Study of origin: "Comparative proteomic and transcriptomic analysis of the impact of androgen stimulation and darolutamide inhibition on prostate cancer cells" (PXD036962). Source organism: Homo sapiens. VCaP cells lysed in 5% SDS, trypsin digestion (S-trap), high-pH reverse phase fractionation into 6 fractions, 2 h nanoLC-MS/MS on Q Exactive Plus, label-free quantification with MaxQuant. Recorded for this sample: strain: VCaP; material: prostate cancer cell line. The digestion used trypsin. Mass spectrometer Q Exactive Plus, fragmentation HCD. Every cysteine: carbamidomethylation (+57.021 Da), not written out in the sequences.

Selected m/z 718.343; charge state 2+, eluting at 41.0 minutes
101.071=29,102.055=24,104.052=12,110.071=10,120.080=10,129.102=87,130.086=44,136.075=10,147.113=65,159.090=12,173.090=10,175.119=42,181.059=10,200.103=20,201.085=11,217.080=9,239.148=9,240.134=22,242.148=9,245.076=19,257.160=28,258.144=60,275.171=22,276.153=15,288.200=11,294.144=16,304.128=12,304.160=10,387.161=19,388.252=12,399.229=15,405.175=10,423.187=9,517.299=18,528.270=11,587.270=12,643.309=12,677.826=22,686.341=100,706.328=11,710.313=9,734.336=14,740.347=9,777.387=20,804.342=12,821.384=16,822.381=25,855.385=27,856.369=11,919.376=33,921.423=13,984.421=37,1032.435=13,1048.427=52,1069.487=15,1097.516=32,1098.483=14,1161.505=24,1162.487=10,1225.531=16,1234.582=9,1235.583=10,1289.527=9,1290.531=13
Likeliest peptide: RIEEM[Oxidation]EDELQK
Estimated confidence: confident
Other candidates: none close
Molecular formula: C58H98N16O24S | Theoretical neutral mass: 1434.6661 Da | Intensity explained: 54% | Cleavages seen: 7 of 10 | From protein: Transport and Golgi organization protein 1 homolog (MIA3, Q5JRA6) | Species: Homo sapiens | Residues whose order the peaks leave open: R1-E3, M5-E6
What each peak is:
imm. Q	101.071
imm. E	102.055
imm. M	104.052
y1-H2O	129.102
y1-NH3	130.086
y1	147.113
y2-H2O	257.160
y2-NH3	258.144
y2	275.171
y3	388.252
b3	399.229
y4	517.299
b4	528.270
parent-CH4SO 2+	686.341
b6	804.342
b7-CH4SO	855.385
b7	919.376
b8-CH4SO	984.421
b8	1048.427
b9	1161.505